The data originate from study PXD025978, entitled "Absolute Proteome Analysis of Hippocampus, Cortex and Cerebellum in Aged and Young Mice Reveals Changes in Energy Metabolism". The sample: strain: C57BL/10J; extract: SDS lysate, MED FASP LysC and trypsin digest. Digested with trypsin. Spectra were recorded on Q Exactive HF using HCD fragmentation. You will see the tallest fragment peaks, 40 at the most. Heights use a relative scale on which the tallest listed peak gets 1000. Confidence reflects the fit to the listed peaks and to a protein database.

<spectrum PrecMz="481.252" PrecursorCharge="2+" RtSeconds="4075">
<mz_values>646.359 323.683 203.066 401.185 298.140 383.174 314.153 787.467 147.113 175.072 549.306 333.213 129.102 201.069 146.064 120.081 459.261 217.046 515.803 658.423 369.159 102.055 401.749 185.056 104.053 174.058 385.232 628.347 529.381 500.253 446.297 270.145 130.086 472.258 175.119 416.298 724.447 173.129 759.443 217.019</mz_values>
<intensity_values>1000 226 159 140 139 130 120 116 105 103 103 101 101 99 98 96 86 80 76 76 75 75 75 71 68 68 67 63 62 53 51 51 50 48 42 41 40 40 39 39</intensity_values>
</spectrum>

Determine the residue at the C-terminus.
Residue: lysine (K).

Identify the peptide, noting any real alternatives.
DSIPCLSVK, 90%

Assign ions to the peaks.
y6+ at 646.359; y6++ at 323.683; b2+ at 203.066; int. SIPC at 401.185; b3-H2O+ at 298.140; int. IPC at 314.153; y1+ at 147.113; a2+ at 175.072; y5+ at 549.306; y3+ at 333.213; y1-H2O+ at 129.102; int. PC at 201.069; b2-H2O+ at 185.056; y6-H2O+ at 628.347; int. PCLSV at 500.253; y4+ at 446.297; y1-NH3+ at 130.086; y7+ at 759.443

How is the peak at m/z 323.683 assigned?
The ion at m/z 323.683 is y6++, corresponding to the last 6 residues (PCLSVK), charge 2+.

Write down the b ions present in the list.
b2.

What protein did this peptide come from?
Syntaxin-binding protein 5-like (Stxbp5l, Q5DQR4), residues 604 to 612.